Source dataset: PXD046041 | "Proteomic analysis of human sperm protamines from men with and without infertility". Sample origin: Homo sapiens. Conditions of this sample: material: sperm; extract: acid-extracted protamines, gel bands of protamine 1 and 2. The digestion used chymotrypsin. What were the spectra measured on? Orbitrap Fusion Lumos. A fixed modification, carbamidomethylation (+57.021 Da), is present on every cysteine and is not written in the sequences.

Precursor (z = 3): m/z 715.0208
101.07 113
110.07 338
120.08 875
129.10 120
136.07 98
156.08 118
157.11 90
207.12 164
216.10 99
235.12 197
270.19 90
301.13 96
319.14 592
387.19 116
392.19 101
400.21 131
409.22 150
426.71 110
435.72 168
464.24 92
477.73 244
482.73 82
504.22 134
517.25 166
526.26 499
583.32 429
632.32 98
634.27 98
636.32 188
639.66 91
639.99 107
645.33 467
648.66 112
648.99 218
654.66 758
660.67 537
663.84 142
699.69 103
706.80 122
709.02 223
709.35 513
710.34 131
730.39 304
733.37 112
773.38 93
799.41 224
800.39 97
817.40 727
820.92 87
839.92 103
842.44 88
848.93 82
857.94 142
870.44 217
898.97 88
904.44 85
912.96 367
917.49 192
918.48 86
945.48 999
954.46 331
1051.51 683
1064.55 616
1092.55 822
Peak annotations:
m/z 319.14: y2
m/z 504.22: y4
m/z 632.32: y5
m/z 817.40: y7
m/z 954.46: y8
m/z 477.73: y8++
m/z 1051.51: y9
m/z 526.26: y9++
m/z 270.19: b2
m/z 583.32: b5
m/z 730.39: b6
m/z 409.22: b7++
m/z 945.48: b8
m/z 1092.55: b9
m/z 663.84: b11++
m/z 848.93: b15++
m/z 912.96: b16++
m/z 301.13: y2-H2O
m/z 799.41: b7-H2O
m/z 800.39: b7-NH3
m/z 400.21: b7-H2O++
m/z 464.24: b8-H2O++
m/z 839.92: b15-H2O++
m/z 904.44: b16-NH3++
m/z 917.49: a8
m/z 1064.55: a9
m/z 709.02: prec-H2O+++
m/z 709.35: prec-NH3+++
m/z 207.12: int PH-CO
m/z 235.12: int PH
m/z 101.07: Q immonium
m/z 110.07: H immonium
m/z 120.08: F immonium
m/z 136.07: Y immonium
Putative IDs:
1. RLPSEFSQFPHGQKGQHY | 0.99
Elemental formula: C97H139N29O27
Calculated monoisotopic mass: 2142.0395 Da
Backbone bonds with an ion: 12 of 17
Protein's organism: Homo sapiens
Neutral mass: 2142.041 Da
Peptide ends: one end was not made by the enzyme
Order taken from the database: R1-L2, P3-E5, G12-Q13, H17-Y18